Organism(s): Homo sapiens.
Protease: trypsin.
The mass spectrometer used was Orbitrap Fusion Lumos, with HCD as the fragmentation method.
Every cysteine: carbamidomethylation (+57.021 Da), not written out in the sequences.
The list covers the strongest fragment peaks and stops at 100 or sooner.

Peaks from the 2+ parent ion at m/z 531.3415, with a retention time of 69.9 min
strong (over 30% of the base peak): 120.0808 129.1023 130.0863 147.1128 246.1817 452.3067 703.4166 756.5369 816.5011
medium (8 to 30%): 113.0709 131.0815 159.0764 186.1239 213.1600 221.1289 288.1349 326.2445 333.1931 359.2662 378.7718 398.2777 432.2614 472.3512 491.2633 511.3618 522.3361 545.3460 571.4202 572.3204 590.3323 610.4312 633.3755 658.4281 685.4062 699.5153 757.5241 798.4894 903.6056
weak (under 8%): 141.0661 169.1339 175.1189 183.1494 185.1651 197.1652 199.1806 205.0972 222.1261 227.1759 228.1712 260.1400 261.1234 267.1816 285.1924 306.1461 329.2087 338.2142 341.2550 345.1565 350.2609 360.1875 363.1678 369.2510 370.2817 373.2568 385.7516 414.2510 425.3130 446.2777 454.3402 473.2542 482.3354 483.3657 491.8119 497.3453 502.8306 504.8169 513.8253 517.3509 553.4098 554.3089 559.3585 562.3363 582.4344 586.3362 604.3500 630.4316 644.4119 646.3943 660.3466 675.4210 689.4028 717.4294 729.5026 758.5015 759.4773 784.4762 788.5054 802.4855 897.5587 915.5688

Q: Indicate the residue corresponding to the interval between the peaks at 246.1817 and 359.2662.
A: The separation is 113.0845, consistent with leucine or isoleucine (L/I) at residue mass 113.0841.

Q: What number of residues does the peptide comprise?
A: Length: 10 residues.

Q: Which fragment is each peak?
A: 147.1128 y1 | 246.1817 y2 | 359.2662 y3 | 472.3512 y4 | 571.4202 y5 | 699.5153 y6 | 350.2609 y6^2 | 756.5369 y7 | 378.7718 y7^2 | 903.6056 y8 | 452.3067 y8^2 | 502.8306 y9^2 | 159.0764 b2 | 306.1461 b3 | 363.1678 b4 | 491.2633 b5 | 590.3323 b6 | 703.4166 b7 | 816.5011 b8 | 915.5688 b9 | 129.1023 y1-H2O | 130.0863 y1-NH3 | 228.1712 y2-H2O | 341.2550 y3-H2O | 454.3402 y4-H2O | 141.0661 b2-H2O | 288.1349 b3-H2O | 345.1565 b4-H2O | 473.2542 b5-H2O | 572.3204 b6-H2O | 685.4062 b7-H2O | 798.4894 b8-H2O | 897.5587 b9-H2O | 131.0815 a2 | 562.3363 a6 | 675.4210 a7 | 788.5054 a8 | 522.3361 parent-H2O^2 | 185.1651 internal VI-CO | 186.1239 internal GK | 199.1806 internal IL-CO | 205.0972 internal FG | 213.1600 internal VI | 227.1759 internal IL | 285.1924 internal GKV | 326.2445 internal VIL | 333.1931 internal FGK | 398.2777 internal GKVI | 425.3130 internal VILV | 432.2614 internal FGKV | 120.0808 immonium F

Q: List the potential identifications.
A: GTFGKVILVK, near certain, 99%

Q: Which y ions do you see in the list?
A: y1, y2, y3, y4, y5, y6, y7, y8 and y9.

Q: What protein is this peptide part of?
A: RAC-alpha serine/threonine-protein kinase (AKT1, P31749), residues 159 to 168.

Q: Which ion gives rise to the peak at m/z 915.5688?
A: m/z 915.5688, ion b9, the first 9 residues (GTFGKVILV), charge 1+.

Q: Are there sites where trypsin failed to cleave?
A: 1 (after K5).